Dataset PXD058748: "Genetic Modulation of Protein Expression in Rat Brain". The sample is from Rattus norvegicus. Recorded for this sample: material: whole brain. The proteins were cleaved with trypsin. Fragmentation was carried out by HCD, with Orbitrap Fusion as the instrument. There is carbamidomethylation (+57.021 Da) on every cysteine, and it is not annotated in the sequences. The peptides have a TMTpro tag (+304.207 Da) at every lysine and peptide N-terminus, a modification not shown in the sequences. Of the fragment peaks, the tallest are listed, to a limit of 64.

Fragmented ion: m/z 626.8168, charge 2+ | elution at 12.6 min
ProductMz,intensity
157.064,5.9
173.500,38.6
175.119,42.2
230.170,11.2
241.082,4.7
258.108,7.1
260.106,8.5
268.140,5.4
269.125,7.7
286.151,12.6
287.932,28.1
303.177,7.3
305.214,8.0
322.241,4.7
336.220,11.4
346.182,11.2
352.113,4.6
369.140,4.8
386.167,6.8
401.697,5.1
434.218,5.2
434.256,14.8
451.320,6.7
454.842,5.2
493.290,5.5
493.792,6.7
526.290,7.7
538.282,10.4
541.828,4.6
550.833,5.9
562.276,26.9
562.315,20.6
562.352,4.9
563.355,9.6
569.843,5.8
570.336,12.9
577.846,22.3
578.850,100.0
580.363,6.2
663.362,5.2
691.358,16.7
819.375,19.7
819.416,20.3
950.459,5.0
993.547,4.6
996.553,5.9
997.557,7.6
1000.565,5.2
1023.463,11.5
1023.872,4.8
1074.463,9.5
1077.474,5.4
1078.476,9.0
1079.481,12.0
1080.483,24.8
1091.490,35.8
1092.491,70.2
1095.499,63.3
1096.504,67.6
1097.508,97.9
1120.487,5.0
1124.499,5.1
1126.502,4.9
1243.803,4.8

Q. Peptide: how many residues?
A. A total of 7 residues.

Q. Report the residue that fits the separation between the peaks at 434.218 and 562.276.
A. Gap: 128.058 | Match: glutamine (Q) | Residue mass: 128.059

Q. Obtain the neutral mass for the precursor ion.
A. Take the m/z, subtract 1.00728, multiply what remains by 2, and you get 1251.619 Da.

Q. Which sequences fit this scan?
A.
- EQEQMQR - 99%

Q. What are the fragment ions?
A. 175.119 is y1, 286.151 is y2-NH3, 303.177 is y2, 305.214 is tag ion, 434.218 is y3, 434.256 is b1, 562.276 is y4, 562.315 is b2, 663.362 is a3, 691.358 is b3, 819.375 is y6, 819.416 is b4, 950.459 is b5

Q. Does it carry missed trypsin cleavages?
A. No missed sites.